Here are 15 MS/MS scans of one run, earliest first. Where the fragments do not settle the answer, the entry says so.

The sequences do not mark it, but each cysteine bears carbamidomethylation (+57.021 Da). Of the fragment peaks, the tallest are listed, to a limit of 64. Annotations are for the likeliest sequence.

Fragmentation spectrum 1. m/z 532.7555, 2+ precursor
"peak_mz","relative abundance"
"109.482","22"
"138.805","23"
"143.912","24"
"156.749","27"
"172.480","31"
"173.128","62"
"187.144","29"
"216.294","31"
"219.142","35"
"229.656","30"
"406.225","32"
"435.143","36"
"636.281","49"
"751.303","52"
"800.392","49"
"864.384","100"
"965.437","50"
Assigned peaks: 636.281 y6, 751.303 y7, 864.384 y8, 965.437 y9, 800.392 y8-CH4SO, 173.128 a2
Peptide candidates:
- VTLDEM(ox)GGAR | strong
Modified residues: oxidation on M6; Molecular formula: C42H73N13O17S; Precursor error: -0.3 ppm; Matched intensity: 53%; Organism: Ferrimicrobium acidiphilum

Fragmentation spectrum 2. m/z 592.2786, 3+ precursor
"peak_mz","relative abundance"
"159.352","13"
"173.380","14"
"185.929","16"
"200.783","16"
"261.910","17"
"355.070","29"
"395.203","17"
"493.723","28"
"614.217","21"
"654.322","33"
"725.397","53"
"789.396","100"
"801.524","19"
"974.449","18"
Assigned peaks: 789.396 y6, 395.203 y6++, 654.322 b6, 493.723 b9++, 725.397 y6-CH4SO
Peptide candidates:
- HSSQTIM(ox)NAPM(ox)ELQR | weak

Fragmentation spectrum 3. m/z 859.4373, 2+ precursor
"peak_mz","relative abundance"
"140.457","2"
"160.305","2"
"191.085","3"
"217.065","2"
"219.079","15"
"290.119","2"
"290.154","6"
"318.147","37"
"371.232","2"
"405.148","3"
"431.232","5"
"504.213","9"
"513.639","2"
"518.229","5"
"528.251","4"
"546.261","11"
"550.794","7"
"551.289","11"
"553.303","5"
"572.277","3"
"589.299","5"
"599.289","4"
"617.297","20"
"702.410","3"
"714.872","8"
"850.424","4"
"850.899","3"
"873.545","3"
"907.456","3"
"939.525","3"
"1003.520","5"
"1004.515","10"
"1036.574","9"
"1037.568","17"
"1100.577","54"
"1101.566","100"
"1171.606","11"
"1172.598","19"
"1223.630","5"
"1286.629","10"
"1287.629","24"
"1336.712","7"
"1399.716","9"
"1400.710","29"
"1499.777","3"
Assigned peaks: 1101.566 y9, 551.289 y9++, 1172.598 y10, 1400.710 y12, 1499.777 y13, 219.079 b2, 318.147 b3, 546.261 b5, 617.297 b6, 528.251 b5-H2O, 599.289 b6-H2O, 191.085 a2, 290.154 a3, 589.299 a6, 850.424 p-H2O++
Peptide candidates:
- MSVEVAVEVEDLEIR | weak
- MSEVVAVEVEDLEIR | very weak
The peaks leave doubt about the order of one residue pair.
Probably co-isolated: M(ox)AVLDAPPGM(ox)SVQQIK, charge 2, m/z 858.94; its peaks: 431.232 b4, 702.410 y6, 1003.520 y9, 1171.606 y11, 1286.629 y12, 1399.716 y13

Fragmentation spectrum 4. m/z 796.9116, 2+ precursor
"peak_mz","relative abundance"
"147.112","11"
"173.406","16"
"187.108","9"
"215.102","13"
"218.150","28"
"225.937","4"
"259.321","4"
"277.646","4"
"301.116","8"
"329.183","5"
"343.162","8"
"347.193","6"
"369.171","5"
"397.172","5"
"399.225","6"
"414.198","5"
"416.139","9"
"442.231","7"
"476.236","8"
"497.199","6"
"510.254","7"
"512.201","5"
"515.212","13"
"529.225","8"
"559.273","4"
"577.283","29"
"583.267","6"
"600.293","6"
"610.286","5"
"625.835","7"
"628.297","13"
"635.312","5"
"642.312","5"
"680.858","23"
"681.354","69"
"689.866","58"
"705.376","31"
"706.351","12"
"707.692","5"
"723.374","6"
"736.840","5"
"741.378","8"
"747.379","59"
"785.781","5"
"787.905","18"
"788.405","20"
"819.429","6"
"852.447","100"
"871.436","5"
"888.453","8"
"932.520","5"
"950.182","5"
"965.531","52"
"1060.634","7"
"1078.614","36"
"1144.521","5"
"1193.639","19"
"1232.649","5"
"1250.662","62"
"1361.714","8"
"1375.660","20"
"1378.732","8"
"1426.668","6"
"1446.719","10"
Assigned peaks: 147.112 y1, 218.150 y2, 347.193 y3, 476.236 y4, 577.283 y5, 705.376 y6, 852.447 y7, 965.531 y8, 1078.614 y9, 1193.639 y10, 1250.662 y11, 625.835 y11++, 1378.732 y12, 689.866 y12++, 747.379 y13++, 215.102 b2, 343.162 b3, 515.212 b5, 628.297 b6, 741.378 b7, 888.453 b8, 1375.660 b12, 1446.719 b13, 329.183 y3-H2O, 559.273 y5-H2O, 1232.649 y11-H2O, 680.858 y12-H2O++, 681.354 y12-NH3++, 497.199 b5-H2O, 610.286 b6-H2O, 723.374 b7-H2O, 187.108 a2, 787.905 p-H2O++, 788.405 p-NH3++, 301.116 int DQG, 399.225 int GDLI, 414.198 int QGDL, 416.139 int DQGD
Peptide candidates:
- VDQGDLIFKTEEAK | very strong
Modified residues: none; Molecular formula: C70H113N17O25; Precursor error: -0.4 ppm; Matched intensity: 83%; Organism: Ferrimicrobium acidiphilum

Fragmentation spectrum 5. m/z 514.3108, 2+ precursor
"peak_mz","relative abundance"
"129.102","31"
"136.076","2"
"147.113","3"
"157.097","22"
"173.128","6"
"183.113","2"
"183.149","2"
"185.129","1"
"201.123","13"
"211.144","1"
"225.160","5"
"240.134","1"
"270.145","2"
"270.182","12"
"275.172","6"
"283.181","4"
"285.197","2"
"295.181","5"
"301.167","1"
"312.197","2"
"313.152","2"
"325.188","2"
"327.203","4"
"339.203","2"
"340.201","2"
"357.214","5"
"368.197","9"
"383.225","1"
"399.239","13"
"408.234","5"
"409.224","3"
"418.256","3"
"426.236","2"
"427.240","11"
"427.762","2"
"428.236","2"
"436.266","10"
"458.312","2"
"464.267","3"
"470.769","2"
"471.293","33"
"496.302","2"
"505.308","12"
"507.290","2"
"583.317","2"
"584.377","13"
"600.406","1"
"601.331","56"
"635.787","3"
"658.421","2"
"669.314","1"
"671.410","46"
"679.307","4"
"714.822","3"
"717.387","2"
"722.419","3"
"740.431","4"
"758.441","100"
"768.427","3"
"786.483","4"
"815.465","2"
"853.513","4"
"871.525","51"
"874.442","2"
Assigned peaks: 147.113 y1, 275.172 y3, 471.293 y5, 584.377 y6, 671.410 y7, 758.441 y8, 871.525 y9, 436.266 y9++, 157.097 b2, 270.182 b3, 357.214 b4, 201.123 y2-NH3, 327.203 y7-H2O++, 740.431 y8-H2O, 853.513 y9-H2O, 339.203 b4-H2O, 426.236 b5-H2O, 129.102 a2, 505.308 p-H2O++, 183.149 int LP-CO, 211.144 int LP, 325.188 int PVGA
Peptide candidates:
- GVLSSLPVGAK | very strong
Modified residues: none; Molecular formula: C46H82N12O14; Precursor error: -0.3 ppm; Matched intensity: 67%; Organism: Ferrimicrobium acidiphilum

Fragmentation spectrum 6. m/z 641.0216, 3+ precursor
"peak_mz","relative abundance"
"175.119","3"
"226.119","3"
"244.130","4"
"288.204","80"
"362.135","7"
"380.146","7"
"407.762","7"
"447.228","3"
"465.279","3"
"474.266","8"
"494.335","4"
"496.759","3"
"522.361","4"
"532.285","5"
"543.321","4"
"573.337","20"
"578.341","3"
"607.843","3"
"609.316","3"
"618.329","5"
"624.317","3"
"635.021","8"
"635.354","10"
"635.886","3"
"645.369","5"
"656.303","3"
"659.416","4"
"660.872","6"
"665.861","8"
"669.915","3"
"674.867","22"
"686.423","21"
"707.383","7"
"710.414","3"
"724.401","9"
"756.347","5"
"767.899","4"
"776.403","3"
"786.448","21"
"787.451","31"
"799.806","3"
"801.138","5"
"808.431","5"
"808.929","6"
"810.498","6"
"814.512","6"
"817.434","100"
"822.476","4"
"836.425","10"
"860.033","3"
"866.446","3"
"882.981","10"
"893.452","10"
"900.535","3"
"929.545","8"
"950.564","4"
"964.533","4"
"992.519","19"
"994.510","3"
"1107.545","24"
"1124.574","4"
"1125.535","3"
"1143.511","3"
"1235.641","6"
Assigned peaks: 175.119 y1, 288.204 y2, 474.266 y4, 573.337 y5, 686.423 y6, 814.512 y7, 407.762 y7++, 929.545 y8, 465.279 y8++, 543.321 y10++, 607.843 y11++, 882.981 y16++, 578.341 b5, 707.383 b6, 836.425 b7, 893.452 b8, 447.228 b8++, 992.519 b9, 496.759 b9++, 1107.545 b10, 1235.641 b11, 618.329 b11++, 674.867 b12++, 724.401 b13++, 817.434 b15++, 609.316 b11-H2O++, 665.861 b12-H2O++, 808.431 b15-H2O++, 635.021 p-H2O+++, 635.354 p-NH3+++, 244.130 int DK, 808.929 b15-H2O++ isotope
Peptide candidates:
- RPPVQEEGVDKLVADIR | very strong
Modified residues: none; Molecular formula: C83H141N25O27; Precursor error: +0.1 ppm; Matched intensity: 72%; Organism: Ferrimicrobium acidiphilum

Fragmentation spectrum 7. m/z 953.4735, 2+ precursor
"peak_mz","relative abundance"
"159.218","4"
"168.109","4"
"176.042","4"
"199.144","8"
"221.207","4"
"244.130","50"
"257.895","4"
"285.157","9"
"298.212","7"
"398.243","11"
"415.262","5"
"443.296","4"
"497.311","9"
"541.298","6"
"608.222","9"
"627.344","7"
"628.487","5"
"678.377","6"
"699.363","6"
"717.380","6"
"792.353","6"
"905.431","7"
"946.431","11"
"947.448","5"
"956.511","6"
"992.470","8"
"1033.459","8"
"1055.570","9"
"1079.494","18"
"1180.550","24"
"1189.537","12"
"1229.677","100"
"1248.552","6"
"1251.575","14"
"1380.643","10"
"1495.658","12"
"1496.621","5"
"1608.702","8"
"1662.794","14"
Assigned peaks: 792.353 y7, 905.431 y8, 992.470 y9, 1079.494 y10, 1180.550 y11, 1251.575 y12, 1380.643 y13, 1495.658 y14, 199.144 b2, 298.212 b3
Peptide candidates:
- VVVLDEATSSLDSTNEAR | very strong
Modified residues: none; Molecular formula: C78H132N22O33; Precursor error: -0.1 ppm; Matched intensity: 25%; Organism: Ferrimicrobium acidiphilum

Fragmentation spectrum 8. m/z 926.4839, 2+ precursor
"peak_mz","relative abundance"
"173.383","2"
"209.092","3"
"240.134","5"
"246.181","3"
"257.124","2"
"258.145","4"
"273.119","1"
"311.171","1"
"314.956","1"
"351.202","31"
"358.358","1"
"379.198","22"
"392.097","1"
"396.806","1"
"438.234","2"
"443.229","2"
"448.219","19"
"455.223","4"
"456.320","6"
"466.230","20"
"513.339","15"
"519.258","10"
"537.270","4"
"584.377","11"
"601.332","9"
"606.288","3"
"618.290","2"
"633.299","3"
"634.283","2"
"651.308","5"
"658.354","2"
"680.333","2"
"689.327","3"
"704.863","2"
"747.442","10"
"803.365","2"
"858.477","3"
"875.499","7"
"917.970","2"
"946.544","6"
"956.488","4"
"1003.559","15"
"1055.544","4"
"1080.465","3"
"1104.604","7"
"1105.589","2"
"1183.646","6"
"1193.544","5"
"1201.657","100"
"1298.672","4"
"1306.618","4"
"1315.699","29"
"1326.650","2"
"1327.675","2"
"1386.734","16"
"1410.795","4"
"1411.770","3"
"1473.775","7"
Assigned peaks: 246.181 y2, 456.320 y4, 513.339 y5, 584.377 y6, 747.442 y7, 875.499 y8, 946.544 y9, 1003.559 y10, 1104.604 y11, 1201.657 y12, 601.332 y12++, 1315.699 y13, 658.354 y13++, 1386.734 y14, 1473.775 y15, 209.092 b2, 379.198 b4, 466.230 b5, 537.270 b6, 651.308 b7, 858.477 y8-NH3, 1183.646 y12-H2O, 1298.672 y13-NH3, 448.219 b5-H2O, 519.258 b6-H2O, 633.299 b7-H2O, 634.283 b7-NH3, 351.202 a4, 438.234 a5, 917.970 p-NH3++, 240.134 int GLS-H2O, 257.124 int GAQ, 258.145 int GLS, 273.119 int SAN, 455.223 int PTGAQ, 618.290 int PTGAQY
Peptide candidates:
- (pyro)-QPGLSANPTGAQYAGPIVK | very strong
Modified residues: cyclisation to pyroglutamate on the N-terminus; Molecular formula: C83H130N22O26; Precursor error: +0.3 ppm; Matched intensity: 88%; Organism: Ferrimicrobium acidiphilum

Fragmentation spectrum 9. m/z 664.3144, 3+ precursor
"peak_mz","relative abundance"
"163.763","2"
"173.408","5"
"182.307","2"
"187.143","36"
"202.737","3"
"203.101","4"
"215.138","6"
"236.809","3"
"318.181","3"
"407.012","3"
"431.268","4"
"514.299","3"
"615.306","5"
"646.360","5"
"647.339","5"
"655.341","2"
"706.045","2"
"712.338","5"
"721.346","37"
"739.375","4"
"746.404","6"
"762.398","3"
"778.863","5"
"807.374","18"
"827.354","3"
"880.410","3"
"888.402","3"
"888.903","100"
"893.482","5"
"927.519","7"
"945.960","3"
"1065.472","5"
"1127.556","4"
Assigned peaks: 712.338 y5, 827.354 y6, 615.306 y9++, 721.346 y11++, 778.863 y12++, 807.374 y13++, 888.903 y14++, 215.138 b2, 187.143 a2
Peptide candidates:
- TIYGDPDRFVDTYWSR | strong
Modified residues: none; Molecular formula: C91H127N23O28; Precursor error: -0.4 ppm; Matched intensity: 71%; Organism: Ferrimicrobium acidiphilum

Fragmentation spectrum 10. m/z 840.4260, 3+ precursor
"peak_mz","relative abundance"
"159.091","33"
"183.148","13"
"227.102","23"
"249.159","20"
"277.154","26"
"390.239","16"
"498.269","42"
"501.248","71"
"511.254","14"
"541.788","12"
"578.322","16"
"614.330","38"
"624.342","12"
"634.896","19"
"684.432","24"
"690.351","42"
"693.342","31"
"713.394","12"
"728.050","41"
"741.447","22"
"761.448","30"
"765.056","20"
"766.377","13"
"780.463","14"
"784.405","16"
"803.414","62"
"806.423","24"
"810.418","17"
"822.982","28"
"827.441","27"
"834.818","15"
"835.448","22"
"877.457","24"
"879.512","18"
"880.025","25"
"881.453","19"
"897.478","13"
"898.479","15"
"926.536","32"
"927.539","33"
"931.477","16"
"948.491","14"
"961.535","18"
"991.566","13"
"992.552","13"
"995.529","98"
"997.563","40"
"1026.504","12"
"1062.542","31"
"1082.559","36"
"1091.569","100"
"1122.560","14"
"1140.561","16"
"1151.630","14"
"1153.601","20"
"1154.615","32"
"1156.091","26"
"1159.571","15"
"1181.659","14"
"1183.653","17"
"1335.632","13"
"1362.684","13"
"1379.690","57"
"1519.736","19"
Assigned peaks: 501.248 y4, 614.330 y5, 713.394 y6, 827.441 y7, 898.479 y8, 995.529 y9, 498.269 y9++, 1082.559 y10, 541.788 y10++, 1153.601 y11, 1379.690 y13, 690.351 y13++, 277.154 b2, 390.239 b3, 624.342 b5, 810.418 b6, 881.453 b7, 1140.561 b10, 1362.684 y13-NH3, 1122.560 b10-H2O, 249.159 a2, 511.254 int YLYA, 159.091 imm. W
Peptide candidates:
- IYLYAWASATPEASPANVLPCPK | very strong
Modified residues: only the fixed ones; Molecular formula: C117H175N27O33S; Precursor error: -0.2 ppm; Matched intensity: 40%; Organism: Ferrimicrobium acidiphilum

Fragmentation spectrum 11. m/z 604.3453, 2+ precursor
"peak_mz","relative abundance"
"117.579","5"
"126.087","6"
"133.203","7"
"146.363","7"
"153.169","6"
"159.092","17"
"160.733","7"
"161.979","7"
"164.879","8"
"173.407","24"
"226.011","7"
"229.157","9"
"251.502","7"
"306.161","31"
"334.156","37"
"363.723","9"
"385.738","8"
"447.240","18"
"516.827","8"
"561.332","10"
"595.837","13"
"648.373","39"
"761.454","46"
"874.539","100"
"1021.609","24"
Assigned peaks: 561.332 y5, 648.373 y6, 761.454 y7, 874.539 y8, 1021.609 y9, 334.156 b2, 447.240 b3, 306.161 a2, 595.837 p-NH3++, 159.092 imm. W
Peptide candidates:
- WFLLSSSVLR | very strong
Modified residues: none; Molecular formula: C58H90N14O14; Precursor error: -0.0 ppm; Matched intensity: 73%; Organism: Ferrimicrobium acidiphilum

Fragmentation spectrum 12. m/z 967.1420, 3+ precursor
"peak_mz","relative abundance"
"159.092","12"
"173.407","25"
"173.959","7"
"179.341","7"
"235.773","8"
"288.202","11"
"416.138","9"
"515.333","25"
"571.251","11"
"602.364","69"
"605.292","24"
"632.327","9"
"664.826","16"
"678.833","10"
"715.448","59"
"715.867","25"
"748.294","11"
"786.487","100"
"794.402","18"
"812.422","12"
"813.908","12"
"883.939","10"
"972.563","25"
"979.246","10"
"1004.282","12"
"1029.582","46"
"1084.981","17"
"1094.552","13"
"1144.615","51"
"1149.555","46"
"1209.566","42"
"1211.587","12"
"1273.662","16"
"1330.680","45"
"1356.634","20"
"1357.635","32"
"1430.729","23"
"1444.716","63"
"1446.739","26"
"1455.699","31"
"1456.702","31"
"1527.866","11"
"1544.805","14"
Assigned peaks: 288.202 y2, 515.333 y5, 602.364 y6, 715.448 y7, 786.487 y8, 972.563 y9, 1029.582 y10, 1144.615 y11, 1273.662 y12, 1330.680 y13, 1444.716 y14, 794.402 b7, 1094.552 b10, 1209.566 b11, 605.292 b11++, 1356.634 b12, 678.833 b12++, 1455.699 b13, 159.092 imm. W, 1357.635 b12 isotope, 1456.702 b13 isotope
Peptide candidates:
- WSNIHGVSNVDFVNGEDGWALSGGLLR | very strong
Modified residues: none; Molecular formula: C129H191N37O40; Precursor error: -0.3 ppm; Matched intensity: 69%; Organism: Ferrimicrobium acidiphilum

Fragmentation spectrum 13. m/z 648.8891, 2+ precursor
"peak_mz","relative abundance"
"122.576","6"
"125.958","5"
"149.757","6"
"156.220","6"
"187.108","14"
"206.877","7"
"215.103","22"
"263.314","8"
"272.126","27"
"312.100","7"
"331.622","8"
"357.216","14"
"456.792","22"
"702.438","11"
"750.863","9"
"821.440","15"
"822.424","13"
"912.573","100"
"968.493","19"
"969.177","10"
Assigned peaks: 702.438 y6, 912.573 y8, 456.792 y8++, 215.103 b2, 272.126 b3, 187.108 a2
Peptide candidates:
- VDGLPILIMGLR | strong
Modified residues: none; Molecular formula: C59H105N15O15S; Precursor error: +0.1 ppm; Matched intensity: 60%; Organism: Ferrimicrobium acidiphilum

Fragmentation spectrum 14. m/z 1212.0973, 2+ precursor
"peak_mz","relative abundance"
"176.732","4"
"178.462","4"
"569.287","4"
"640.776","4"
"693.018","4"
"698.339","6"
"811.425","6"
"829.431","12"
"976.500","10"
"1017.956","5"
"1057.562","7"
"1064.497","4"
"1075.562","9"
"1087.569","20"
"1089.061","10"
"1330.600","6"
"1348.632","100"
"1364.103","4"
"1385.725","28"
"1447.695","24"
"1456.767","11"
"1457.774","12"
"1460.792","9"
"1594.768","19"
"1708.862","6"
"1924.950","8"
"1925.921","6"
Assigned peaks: 1348.632 y12, 1447.695 y13, 1594.768 y14, 829.431 b8, 976.500 b9, 1075.562 b10, 698.339 b7-H2O, 811.425 b8-H2O, 1057.562 b10-H2O
Peptide candidates:
- ELSGIDTLFVPTSSEYSYLSSK | weak

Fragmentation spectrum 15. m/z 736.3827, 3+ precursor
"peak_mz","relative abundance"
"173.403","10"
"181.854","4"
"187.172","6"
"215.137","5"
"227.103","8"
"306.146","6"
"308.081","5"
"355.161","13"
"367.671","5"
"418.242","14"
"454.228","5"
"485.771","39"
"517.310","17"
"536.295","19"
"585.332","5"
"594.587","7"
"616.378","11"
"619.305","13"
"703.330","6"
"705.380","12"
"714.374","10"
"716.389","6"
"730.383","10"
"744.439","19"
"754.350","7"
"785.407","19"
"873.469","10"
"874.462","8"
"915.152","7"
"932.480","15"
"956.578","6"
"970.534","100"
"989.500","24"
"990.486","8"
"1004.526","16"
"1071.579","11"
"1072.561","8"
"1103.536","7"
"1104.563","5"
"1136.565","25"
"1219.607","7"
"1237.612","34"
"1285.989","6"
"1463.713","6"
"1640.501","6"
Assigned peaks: 418.242 y4, 517.310 y5, 616.378 y6, 744.439 y7, 970.534 y9, 485.771 y9++, 1071.579 y10, 536.295 y10++, 585.332 b5, 714.374 b6, 785.407 b7, 932.480 b8, 989.500 b9, 1136.565 b10, 1237.612 b11, 619.305 b11++, 1463.713 b13, 227.103 b2-NH3, 355.161 b3-H2O, 454.228 b4-H2O, 1219.607 b11-H2O, 730.383 p-H2O+++, 306.146 int GFT
Peptide candidates:
- KDEVLEAFGFTPEQVVGSVR | very strong
Modified residues: none; Molecular formula: C99H155N25O32; Precursor error: -0.3 ppm; Matched intensity: 73%; Organism: Ferrimicrobium acidiphilum

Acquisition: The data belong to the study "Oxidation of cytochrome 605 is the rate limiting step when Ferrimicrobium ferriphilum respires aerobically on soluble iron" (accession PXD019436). Species sampled: Ferrimicrobium acidiphilum DSM 19497. Experimental condition: strain: DSM 19497; material: cells. Digestion was done with trypsin. Measured on Orbitrap Fusion (HCD).